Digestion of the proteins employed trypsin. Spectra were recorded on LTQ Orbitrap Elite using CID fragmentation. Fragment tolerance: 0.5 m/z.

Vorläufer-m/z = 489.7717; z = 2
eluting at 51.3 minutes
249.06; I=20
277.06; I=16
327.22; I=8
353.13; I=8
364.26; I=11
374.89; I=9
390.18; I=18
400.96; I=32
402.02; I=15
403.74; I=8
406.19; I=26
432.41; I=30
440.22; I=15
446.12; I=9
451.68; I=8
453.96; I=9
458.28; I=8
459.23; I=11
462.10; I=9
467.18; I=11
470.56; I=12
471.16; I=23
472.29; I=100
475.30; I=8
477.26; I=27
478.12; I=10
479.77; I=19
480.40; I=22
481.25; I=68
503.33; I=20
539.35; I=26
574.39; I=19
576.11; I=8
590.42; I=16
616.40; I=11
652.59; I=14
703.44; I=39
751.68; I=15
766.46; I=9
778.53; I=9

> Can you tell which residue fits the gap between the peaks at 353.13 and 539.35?
The two peaks differ by 186.22; this matches tryptophan (W), residue mass 186.08.

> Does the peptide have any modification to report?
Yes, it has a heavy SILAC label on K8.

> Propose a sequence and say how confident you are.
DPNLWTVK[Label:13C(6)], probability 99%

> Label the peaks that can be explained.
353.13,y3
539.35,y4
652.59,y5
766.46,y6
432.41,y7(2+)
327.22,b3
440.22,b4
481.25,parent-18(2+)

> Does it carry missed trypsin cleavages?
No, none.